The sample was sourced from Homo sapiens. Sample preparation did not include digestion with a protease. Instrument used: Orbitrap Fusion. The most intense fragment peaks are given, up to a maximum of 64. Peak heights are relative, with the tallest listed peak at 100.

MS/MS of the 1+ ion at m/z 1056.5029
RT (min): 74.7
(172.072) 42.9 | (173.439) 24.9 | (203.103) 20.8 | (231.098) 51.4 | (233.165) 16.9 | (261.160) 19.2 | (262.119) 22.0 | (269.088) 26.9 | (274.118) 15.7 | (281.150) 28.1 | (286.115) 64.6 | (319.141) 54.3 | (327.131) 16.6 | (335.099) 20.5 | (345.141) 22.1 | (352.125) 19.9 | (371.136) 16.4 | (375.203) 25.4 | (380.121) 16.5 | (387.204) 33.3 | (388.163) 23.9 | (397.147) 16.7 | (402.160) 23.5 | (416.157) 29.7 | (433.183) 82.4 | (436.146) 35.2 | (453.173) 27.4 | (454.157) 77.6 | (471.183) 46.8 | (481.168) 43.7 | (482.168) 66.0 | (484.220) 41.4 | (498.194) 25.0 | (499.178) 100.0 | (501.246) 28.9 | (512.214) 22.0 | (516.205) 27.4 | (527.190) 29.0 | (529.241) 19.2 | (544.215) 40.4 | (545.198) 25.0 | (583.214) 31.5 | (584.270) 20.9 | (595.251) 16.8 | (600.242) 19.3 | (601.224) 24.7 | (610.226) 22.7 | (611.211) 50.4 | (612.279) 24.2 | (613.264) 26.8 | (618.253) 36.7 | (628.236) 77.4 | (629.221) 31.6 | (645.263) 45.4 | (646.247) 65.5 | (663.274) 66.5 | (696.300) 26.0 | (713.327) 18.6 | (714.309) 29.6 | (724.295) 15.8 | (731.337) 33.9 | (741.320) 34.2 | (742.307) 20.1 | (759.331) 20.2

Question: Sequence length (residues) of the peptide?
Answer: Its length is 9 residues.

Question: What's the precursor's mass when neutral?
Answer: It is 1055.496 Da, since (m/z − 1.00728) × 1 gives that value.

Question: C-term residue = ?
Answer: Valine, symbol V.

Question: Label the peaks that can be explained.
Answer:
y2: 281.150
b2: 231.098
b3: 345.141
b4: 402.160
b5: 516.205
b6: 663.274
b5-18: 498.194
b5-17: 499.178
b6-18: 645.263
b6-17: 646.247
b7-17: 759.331
a2: 203.103
internal-NGN: 286.115
internal-GNF: 319.141
internal-NFL: 375.203
internal-NGNF: 433.183

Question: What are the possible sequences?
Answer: TENGNFLYV
Probability correct: 99%

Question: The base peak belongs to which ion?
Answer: m/z 499.178, ion b5-17, the first 5 residues (TENGN), charge 1+ after loss of ammonia.

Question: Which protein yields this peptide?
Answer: BLOC-3 complex member HPS1 (HPS1, Q92902), residues 74 to 82.

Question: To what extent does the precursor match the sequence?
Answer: m/z (calc) = 1056.4997; error = +3.1 ppm.

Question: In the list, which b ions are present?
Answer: b2, b3, b4, b5 and b6.